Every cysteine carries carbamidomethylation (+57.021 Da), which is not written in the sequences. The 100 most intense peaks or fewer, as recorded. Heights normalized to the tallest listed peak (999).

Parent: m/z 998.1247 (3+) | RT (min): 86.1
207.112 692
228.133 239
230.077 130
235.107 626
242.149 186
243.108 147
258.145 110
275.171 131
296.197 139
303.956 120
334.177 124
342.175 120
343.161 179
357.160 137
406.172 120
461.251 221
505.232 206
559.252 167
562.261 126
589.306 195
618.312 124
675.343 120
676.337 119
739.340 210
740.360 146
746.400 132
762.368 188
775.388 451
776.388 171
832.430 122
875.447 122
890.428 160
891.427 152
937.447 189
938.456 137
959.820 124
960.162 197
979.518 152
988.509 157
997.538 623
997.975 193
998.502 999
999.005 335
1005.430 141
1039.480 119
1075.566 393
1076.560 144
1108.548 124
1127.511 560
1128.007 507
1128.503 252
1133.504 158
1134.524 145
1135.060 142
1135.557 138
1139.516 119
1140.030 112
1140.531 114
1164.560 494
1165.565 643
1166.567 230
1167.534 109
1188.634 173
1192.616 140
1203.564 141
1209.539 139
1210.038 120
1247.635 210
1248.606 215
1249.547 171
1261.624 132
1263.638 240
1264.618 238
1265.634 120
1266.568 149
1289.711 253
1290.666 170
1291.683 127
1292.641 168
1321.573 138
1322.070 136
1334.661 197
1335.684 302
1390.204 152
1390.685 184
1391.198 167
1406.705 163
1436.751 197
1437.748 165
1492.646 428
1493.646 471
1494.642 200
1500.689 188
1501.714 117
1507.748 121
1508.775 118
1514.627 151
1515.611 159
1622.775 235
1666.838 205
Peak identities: 207.112 [a2]; 235.107 [b2]; 258.145 [y2-NH3]; 275.171 [y2]; 296.197 [internal PVV]; 334.177 [b3]; 342.175 [internal VQN]; 406.172 [internal QNY]; 461.251 [y3]; 559.252 [b5-NH3]; 589.306 [y5]; 739.340 [b6]; 775.388 [y6]; 776.388 [y6+i]; 890.428 [y7]; 891.427 [y7+i]; 1005.430 [y8]; 1127.511 [y19²⁺]; 1128.007 [y19²⁺+i]; 1128.503 [y19²⁺+2i]; 1133.504 [y9]; 1321.573 [y22-NH3²⁺]; 1322.070 [y22-NH3²⁺+i]; 1492.646 [y12]; 1493.646 [y12+i]; 1494.642 [y12+2i]; 1500.689 [b13]
Best match: SFVQNYPVVSIEDPFDQDDWGAWQK with a sodium ion in place of a proton (+21.982 Da) (unlocalised) [90%]
Protein's organism: Mus musculus
Measured neutral mass: 2991.352 Da

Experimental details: Source species: Mus musculus. Digestion protease: trypsin. Data were collected with HCD fragmentation on Q Exactive HF.